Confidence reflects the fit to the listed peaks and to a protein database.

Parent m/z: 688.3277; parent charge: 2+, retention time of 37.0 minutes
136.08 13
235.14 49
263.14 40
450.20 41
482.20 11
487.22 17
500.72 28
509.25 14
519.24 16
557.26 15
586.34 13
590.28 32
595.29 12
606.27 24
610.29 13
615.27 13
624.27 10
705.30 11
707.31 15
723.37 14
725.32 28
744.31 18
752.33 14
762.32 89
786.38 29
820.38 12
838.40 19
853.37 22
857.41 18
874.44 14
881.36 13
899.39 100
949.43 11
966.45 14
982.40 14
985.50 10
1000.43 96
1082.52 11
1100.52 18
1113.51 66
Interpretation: YVITHGDAKDQE
Confidence: 0.99
Other candidates: none in contention
Modified residues: none
Elemental formula: C59H90N16O22
Calculated monoisotopic mass: 1374.6416 Da
Error: -0.5 ppm
Intensity explained: 69%
Bond coverage: 9 of 11
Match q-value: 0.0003
Cleavage: one end was not made by the enzyme
What each peak is:
136.08 13 imm Y
235.14 49 a2
263.14 40 b2
450.20 41 y8²⁺
482.20 11 n/a
487.22 17 n/a
500.72 28 y9²⁺
509.25 14 n/a
519.24 16 y4
557.26 15 y10²⁺
586.34 13 n/a
590.28 32 y5
595.29 12 n/a
606.27 24 n/a
610.29 13 n/a
615.27 13 n/a
624.27 10 n/a
705.30 11 y6
707.31 15 n/a
723.37 14 n/a
725.32 28 n/a
744.31 18 y7-H2O
752.33 14 n/a
762.32 89 y7
786.38 29 b7
820.38 12 n/a
838.40 19 n/a
853.37 22 n/a
857.41 18 b8
874.44 14 n/a
881.36 13 n/a
899.39 100 y8
949.43 11 n/a
966.45 14 n/a
982.40 14 n/a
985.50 10 b9
1000.43 96 y9
1082.52 11 b10-H2O
1100.52 18 b10
1113.51 66 y10

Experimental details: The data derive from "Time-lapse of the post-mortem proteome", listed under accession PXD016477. Species of origin: Mus musculus. Dentaries cleaned, crushed, HCl-demineralised; pellet resuspended in ammonium bicarbonate/DTT/urea, trypsin digested; nano-LC C18 120 min gradient on Q Exactive, DDA top-10, label-free spectral counting. Sample details: strain: CBB6F1; material: mandible (dentary); genotype: wild type; treatment: post-mortem at 21 °C; time: 24 h post-mortem. Protein digestion was performed with trypsin. Measured on Q Exactive.